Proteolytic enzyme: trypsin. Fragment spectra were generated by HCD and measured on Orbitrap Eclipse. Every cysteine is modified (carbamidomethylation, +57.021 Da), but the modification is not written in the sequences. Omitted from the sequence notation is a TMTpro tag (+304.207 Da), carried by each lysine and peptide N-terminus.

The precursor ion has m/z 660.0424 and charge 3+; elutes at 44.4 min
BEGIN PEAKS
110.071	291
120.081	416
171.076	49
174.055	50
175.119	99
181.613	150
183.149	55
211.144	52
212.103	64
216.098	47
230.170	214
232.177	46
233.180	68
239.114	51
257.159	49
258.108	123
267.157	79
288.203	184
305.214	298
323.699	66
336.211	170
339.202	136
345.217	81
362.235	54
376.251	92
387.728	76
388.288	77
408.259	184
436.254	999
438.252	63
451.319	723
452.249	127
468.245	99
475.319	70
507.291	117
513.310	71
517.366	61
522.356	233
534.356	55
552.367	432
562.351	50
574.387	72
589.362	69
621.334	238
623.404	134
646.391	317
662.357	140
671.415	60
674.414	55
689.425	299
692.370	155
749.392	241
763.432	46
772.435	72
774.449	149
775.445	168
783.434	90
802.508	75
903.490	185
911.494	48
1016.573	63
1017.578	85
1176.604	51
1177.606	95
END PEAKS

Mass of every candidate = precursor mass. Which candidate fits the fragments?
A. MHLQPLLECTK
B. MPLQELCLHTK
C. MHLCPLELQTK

B fits best.

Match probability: 0.99
Explained peaks:
m/z 436.25: b1
m/z 451.32: y1
m/z 552.37: y2
m/z 646.39: b3
m/z 689.43: y3
m/z 305.21: cleaved tag
m/z 110.07: imm H
m/z 903.49: b5
m/z 408.26: a1
m/z 336.21: y3-18^2
m/z 774.45: b4
m/z 339.20: internal PLQ
m/z 258.11: internal QE
m/z 468.25: internal PLQE
m/z 345.22: y3^2
m/z 802.51: y4
m/z 1016.57: b6
m/z 671.42: y3-18
m/z 534.36: y2-18
m/z 183.15: internal PL-28
m/z 211.14: internal PL
m/z 1176.60: b7
m/z 239.11: internal HT